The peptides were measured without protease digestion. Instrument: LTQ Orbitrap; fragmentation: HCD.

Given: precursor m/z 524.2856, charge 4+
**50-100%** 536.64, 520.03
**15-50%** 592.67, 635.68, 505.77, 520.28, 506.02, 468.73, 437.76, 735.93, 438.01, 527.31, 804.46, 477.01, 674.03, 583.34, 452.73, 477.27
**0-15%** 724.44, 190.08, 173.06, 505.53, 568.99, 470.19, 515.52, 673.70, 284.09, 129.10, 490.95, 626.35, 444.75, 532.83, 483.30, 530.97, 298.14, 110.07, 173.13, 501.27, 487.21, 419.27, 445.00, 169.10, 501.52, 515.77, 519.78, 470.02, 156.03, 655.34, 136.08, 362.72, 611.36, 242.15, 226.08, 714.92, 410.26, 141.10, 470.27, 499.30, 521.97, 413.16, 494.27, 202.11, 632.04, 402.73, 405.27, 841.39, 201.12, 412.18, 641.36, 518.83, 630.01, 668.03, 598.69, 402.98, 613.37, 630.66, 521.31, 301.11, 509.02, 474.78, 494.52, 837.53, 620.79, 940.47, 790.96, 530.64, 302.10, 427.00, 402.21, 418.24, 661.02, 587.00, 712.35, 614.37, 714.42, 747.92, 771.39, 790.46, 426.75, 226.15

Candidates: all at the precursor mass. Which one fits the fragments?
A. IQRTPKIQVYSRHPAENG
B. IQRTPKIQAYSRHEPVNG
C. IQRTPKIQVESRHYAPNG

Selected: A, IQRTPKIQVYSRHPAENG. b and y ions matched to peaks: 20 for A, 11 for B and 12 for C.

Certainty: 0.99
Labelled peaks: 536.64: b13+++; 520.03: p-NH3++++; 592.67: b15+++; 635.68: b16+++; 520.28: p-NH3++++ isotope; 735.93: b12++; 804.46: b13++; 674.03: b17+++ isotope; 724.44: b6; 190.08: y2; 173.06: y2-NH3; 568.99: b14+++; 470.19: y5-NH3; 673.70: b17+++; 490.95: b12+++; 532.83: b9++; 483.30: b8++; 298.14: PAE internal; 110.07: imm H; 487.21: y5; 419.27: b7++; 169.10: PA internal; 519.78: p-H2O++++; 136.08: imm Y; 362.72: b6++; 242.15: b2; 410.26: b7-H2O++; 141.10: PA-CO internal; 499.30: b4; 412.18: PAEN internal; 301.11: y3-H2O; 474.78: b8-NH3++; 837.53: b7; 620.79: y11-NH3++; 302.10: y3-NH3; 661.02: y17+++; 614.37: b10++; 226.15: PK internal